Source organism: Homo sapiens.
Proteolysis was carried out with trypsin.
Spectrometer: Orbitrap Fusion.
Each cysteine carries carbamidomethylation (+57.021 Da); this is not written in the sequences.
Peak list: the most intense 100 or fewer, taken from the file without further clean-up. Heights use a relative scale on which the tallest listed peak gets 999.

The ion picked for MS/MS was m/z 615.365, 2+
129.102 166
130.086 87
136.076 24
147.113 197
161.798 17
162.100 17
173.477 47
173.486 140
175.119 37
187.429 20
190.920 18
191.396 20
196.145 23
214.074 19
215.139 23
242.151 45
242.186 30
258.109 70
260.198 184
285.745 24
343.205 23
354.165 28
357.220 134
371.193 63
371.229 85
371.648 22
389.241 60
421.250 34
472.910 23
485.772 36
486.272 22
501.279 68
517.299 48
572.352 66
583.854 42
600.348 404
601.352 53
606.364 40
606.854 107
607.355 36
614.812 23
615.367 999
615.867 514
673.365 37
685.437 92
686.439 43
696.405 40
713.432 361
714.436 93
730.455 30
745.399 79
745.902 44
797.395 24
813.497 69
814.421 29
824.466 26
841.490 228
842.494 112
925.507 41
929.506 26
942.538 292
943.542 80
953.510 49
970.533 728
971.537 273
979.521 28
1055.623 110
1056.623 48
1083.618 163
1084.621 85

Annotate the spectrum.
y1 +K = 147.113; y2 +L = 260.198; y3 +E = 389.241; y4 +Q = 517.299; b5 = 501.279; b6 +V = 600.348; b7 +L = 713.432; b7(2+) = 357.220; b8 +Q = 841.490; b8(2+) = 421.250; b9 +E = 970.533; b9(2+) = 485.772; b10 +L = 1083.618; y1-H2O = 129.102; y1-NH3 = 130.086; y2-H2O = 242.186; y3-H2O = 371.229; b7-NH3 = 696.405; b8-NH3 = 824.466; b9-NH3 = 953.510; a6 = 572.352; a7 = 685.437; a8 = 813.497; a9 = 942.538; a10 = 1055.623; precursor-H2O(2+) = 606.364; precursor-NH3(2+) = 606.854; precursor(2+) = 615.367; internal LQ = 242.151; internal QE = 258.109; internal LQE = 371.193; b9(2+) 13C = 486.272; b6 13C = 601.352; precursor-NH3(2+) 13C = 607.355; precursor(2+) 13C = 615.867; a7 13C = 686.439; b7 13C = 714.436; b8 13C = 842.494; a9 13C = 943.542; b9 13C = 971.537; a10 13C = 1056.623; b10 13C = 1084.621

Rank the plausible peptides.
  RAATTVLQELK: 0.99

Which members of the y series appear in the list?
y1, y2, y3 and y4.

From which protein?
Double-stranded RNA-binding protein Staufen homolog 2 (STAU2, Q9NUL3), residues 263 to 273.

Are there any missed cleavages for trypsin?
The missed-cleavage count is 1, with no cut after R1.